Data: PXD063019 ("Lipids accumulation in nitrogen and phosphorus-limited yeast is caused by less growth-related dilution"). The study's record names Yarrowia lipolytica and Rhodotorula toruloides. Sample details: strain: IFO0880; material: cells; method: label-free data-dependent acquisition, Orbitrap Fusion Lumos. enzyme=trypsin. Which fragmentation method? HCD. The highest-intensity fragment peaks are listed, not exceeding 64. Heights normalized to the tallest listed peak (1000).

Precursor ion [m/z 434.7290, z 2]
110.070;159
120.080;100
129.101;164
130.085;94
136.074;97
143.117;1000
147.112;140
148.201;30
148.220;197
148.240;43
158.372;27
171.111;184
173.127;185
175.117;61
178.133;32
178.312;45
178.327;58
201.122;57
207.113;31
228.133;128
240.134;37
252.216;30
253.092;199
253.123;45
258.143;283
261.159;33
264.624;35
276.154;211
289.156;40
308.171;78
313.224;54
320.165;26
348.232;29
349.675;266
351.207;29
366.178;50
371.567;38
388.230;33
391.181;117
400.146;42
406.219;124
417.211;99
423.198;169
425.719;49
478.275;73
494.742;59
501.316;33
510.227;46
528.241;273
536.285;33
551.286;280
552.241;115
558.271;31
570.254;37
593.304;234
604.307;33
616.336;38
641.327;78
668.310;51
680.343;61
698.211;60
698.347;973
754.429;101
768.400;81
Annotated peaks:
mz,ion
147.112,y1 +K
276.154,y2 +E
391.181,y3 +D
528.241,y4 +H
264.624,y4^2
641.327,y5 +L
698.347,y6 +G
349.675,y6^2
406.219,y7^2 +L
171.111,b2 +GL
228.133,b3 +G
478.275,b5 +LH
593.304,b6 +D
129.101,y1-H2O
130.085,y1-NH3
258.143,y2-H2O
510.227,y4-H2O
680.343,y6-H2O
143.117,a2
425.719,prec-H2O^2
253.092,HD internal
308.171,GLH internal
366.178,LHD internal
423.198,GLHD internal
110.070,Imm-H
Ranked matches:
1) GLGLHDEK - firm
Modified residues: none
Elemental formula: C37H61N11O13
Monoisotopic mass: 867.4450 Da
Mass error: -1.8 ppm
Backbone bonds with an ion: 7 of 7
Measured neutral mass: 867.443 Da